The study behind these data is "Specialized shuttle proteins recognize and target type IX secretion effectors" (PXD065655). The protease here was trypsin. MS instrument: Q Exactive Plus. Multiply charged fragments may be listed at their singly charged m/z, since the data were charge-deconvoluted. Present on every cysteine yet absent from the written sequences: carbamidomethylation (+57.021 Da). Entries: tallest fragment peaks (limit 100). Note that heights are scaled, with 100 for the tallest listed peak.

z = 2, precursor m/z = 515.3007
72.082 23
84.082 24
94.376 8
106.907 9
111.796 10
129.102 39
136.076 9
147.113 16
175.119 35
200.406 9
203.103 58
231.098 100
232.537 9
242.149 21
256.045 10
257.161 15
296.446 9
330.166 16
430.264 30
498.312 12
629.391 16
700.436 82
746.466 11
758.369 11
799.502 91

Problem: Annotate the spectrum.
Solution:
72.082	imm V
84.082	imm K-NH3
129.102	y1-H2O
147.113	y1
203.103	a2
231.098	b2
242.149	int. VAA
330.166	b3
430.264	y4
629.391	y6
700.436	y7
799.502	y8

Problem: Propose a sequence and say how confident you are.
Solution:
1. TEVAAKPSVK (99%)

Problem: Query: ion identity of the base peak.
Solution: The ion observed at m/z 231.098 is b2. It represents the first 2 residues (TE), charge 1+.